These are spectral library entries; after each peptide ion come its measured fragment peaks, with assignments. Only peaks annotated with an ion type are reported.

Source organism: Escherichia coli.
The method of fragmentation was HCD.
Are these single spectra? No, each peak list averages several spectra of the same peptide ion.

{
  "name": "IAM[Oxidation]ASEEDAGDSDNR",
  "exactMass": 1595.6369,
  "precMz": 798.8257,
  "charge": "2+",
  "m_z": [289.162,1194.452,734.307,491.220,332.164,1265.488,849.334,978.379,663.269,1107.421,185.128,290.118,157.134,403.203,175.119,606.248,290.160,1176.445,306.114,960.364,767.329,268.165,1089.410,288.102,766.824,272.136,404.191,697.758,426.235,490.235,375.206,1248.464,217.083,377.150,1247.473,831.321,1412.513,346.126,646.250,472.221,1348.524],
  "height": [1000,698,682,655,561,537,516,475,473,410,398,222,194,169,146,116,115,115,112,107,104,98,95,85,79,67,63,62,62,56,51,49,49,48,48,45,45,44,43,43,43],
  "ion": ["y2","y11","y7","y4","b3","y12","y8","y9","y6","y10","b2","int(AM[Oxidation]A)","a2","b4","y1","y5","y2+i","y11-H2O","int(M[Oxidation]AS)","y9-H2O","precursor-CH4SO^2+i","b3-CH4SO","y10-H2O","int(M[Oxidation]AS-H2O)","precursor-CH4SO^2","y2-NH3","y3","y13-H2O^2","b5-CH4SO","b5","a4","y12-NH3","int(SE)","int(AM[Oxidation]AS)","y12-H2O","y8-H2O","y13","int(SEE)","y6-NH3","b5-H2O","y13-CH4SO"]
}
Reliability: 0.99

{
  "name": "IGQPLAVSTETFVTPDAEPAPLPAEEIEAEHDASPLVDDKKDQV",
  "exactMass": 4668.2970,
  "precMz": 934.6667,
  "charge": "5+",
  "m_z": [1218.085,284.125,812.391,1407.199,213.087,120.081,1323.155,385.172,679.415,938.468,882.438,299.172,1156.624,847.417,617.363,101.072,580.346,381.251,1079.575,1244.656,266.150,732.391,1075.854,1209.582,946.489,509.310,489.268,185.092,1097.586,314.135,1226.642,171.113,948.458,928.479,427.184,1169.559,1243.653,316.115,578.816,1358.672],
  "height": [1000,652,614,580,569,509,499,382,368,328,289,280,236,208,204,202,197,175,174,169,166,164,145,143,140,121,115,114,113,108,105,104,100,99,97,94,93,91,91,88],
  "ion": ["y22^2","int(PDA)","y22^3","y26^2","int(PD)","imm F","y24^2","int(TPDA)","b7","y26^3","y24^3","b3","y10","y7","y5","imm Q","b6","int(PLAV)","b11-H2O","b12","int(PAP)","y6","y30^3","y22-NH3^2","y8","b5","y4","int(SP)","b11","int(TPD)","b12-H2O","b2","y17^2","y8-H2O","int(PAEE)","y21^2","y11","int(DAE)","y10^2","y25^2"]
}
Reliability: 0.99